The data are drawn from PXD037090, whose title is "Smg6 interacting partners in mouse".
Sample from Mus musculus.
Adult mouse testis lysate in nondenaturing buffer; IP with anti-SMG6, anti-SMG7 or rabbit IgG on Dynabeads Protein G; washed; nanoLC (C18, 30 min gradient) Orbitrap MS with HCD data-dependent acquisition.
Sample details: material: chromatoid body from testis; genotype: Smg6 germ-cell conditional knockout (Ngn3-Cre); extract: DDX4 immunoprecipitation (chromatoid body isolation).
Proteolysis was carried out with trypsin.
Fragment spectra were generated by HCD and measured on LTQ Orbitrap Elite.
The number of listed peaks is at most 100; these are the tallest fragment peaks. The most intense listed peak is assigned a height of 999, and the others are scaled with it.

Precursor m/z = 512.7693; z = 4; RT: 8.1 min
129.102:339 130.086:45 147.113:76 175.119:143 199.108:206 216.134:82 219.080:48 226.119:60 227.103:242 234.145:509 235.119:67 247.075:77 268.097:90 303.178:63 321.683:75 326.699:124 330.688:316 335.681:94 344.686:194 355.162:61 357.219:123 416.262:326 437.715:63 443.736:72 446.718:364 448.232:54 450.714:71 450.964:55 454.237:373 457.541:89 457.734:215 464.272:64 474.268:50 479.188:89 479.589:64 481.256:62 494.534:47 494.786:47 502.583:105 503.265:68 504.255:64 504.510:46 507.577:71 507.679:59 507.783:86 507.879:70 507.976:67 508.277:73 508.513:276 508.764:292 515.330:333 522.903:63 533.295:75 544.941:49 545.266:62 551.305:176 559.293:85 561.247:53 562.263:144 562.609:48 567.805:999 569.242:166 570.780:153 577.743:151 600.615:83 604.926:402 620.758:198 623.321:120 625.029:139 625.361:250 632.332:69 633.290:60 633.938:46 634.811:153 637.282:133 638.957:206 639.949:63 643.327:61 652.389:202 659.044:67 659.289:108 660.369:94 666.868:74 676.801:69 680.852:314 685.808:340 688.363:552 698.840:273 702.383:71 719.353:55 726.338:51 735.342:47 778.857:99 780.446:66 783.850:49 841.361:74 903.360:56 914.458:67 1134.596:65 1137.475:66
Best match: GRHLSHPEPEQQHVIQR - 0.99
Modified residues: none
Formula: C87H138N32O26
Error: +1.0 ppm
Cleavages seen: 12 of 16
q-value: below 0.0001
Protein match: Apoptotic chromatin condensation inducer in the nucleus (Acin1, Q9JIX8)
Protein positions: 706-722
Species: Mus musculus
Measured neutral mass: 2047.048 Da
Residues the ladder does not order: G1-L4, P9-E10
Fragment annotation: 175.119 -> y1+, 199.108 -> int. PE-CO, 227.103 -> int. PE, 235.119 -> int. HP, 303.178 -> y2+, 326.699 -> y5++, 335.681 -> b6-H2O++, 344.686 -> b6++, 355.162 -> int. PEQ, 416.262 -> y3+, 454.237 -> y11+++, 457.734 -> b8++, 464.272 -> b4+, 508.513 -> p-NH3++++, 508.764 -> p-NH3++++ iso1, 515.330 -> y4+, 533.295 -> b5-H2O+, 544.941 -> b14+++, 551.305 -> b5+, 559.293 -> y9-NH3++, 562.263 -> b10-NH3++, 567.805 -> y9++, 570.780 -> b10++, 623.321 -> y10-H2O++, 632.332 -> y10++, 634.811 -> b11++, 652.389 -> y5+, 660.369 -> a6+, 680.852 -> y11++, 688.363 -> b6+, 698.840 -> b12++, 780.446 -> y6+, 914.458 -> b8+, 1134.596 -> y9+